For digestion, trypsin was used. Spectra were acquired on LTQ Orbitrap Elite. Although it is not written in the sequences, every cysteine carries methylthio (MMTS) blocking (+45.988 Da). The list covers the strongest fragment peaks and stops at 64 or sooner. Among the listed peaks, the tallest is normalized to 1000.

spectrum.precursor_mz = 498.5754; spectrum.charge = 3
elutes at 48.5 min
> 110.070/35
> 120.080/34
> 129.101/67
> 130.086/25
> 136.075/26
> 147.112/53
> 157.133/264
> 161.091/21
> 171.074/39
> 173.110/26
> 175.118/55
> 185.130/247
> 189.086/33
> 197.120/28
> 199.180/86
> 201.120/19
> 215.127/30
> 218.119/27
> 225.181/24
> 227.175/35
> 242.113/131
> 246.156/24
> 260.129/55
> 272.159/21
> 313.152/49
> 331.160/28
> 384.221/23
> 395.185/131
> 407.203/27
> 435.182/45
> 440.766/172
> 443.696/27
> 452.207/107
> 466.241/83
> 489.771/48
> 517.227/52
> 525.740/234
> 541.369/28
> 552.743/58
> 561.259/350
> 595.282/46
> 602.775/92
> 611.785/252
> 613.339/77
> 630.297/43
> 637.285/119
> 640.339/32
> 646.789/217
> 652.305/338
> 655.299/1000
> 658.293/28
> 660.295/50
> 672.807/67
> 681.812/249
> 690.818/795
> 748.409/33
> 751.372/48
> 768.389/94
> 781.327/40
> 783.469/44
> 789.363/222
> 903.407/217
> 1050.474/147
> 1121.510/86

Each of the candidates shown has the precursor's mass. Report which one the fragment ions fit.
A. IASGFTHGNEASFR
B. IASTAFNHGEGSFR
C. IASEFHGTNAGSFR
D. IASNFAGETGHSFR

B: IASTAFNHGEGSFR. Counting the matched b and y ions gives 7 for A, 17 for B, 8 for C and 7 for D.

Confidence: firm
Ions assigned:
y(1)	175.118
y(4)	466.241
y(5)	595.282
y(6)	652.305
y(7)	789.363
y(7) 2+	395.185
y(8)	903.407
y(8) 2+	452.207
y(9)	1050.474
y(9) 2+	525.740
y(10)	1121.510
y(10) 2+	561.259
y(11) 2+	611.785
y(12) 2+	655.299
y(13) 2+	690.818
b(2)	185.130
b(3)	272.159
y(8)-NH3 2+	443.696
y(9)-NH3 2+	517.227
y(10)-NH3 2+	552.743
y(11)-H2O 2+	602.775
y(12)-NH3 2+	646.789
y(13)-H2O 2+	681.812
a(2)	157.133
internal ST-CO	161.091
internal ST	189.086
internal ASTA	331.160
immonium H	110.070
immonium F	120.080